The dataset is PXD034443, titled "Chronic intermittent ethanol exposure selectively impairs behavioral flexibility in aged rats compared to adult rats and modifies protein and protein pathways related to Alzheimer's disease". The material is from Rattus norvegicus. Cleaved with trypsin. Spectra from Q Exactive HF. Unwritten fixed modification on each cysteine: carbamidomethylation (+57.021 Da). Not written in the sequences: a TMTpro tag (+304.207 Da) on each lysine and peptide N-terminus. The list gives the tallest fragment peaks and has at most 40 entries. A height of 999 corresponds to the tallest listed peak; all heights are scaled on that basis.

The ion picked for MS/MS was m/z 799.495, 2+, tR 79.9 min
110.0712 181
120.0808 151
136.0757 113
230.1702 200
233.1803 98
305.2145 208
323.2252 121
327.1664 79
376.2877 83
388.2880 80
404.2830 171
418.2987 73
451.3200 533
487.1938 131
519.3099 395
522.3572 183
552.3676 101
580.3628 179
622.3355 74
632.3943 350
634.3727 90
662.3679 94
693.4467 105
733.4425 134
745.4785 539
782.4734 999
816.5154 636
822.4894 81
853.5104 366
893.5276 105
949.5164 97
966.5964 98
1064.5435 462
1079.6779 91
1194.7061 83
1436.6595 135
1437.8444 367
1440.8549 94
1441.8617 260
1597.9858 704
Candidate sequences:
1. VDLLAPYAK: almost certain
Elemental formula: C63[13C]14H126N12[15N]4O19
Calculated mass: 1596.9736 Da
Matched intensity: 61%
Cleavages seen: 7 of 8
Observed mass: 1596.975 Da
Residues the ladder does not order: P6-Y7
Matched peaks:
136.0757 immonium Y
305.2145 whole tag
376.2877 a_1
404.2830 b_1
451.3200 y_1
519.3099 b_2
522.3572 y_2
632.3943 b_3
745.4785 b_4
782.4734 y_4
816.5154 b_5
853.5104 y_5
966.5964 y_6
1079.6779 y_7
1194.7061 y_8
1597.9858 precursor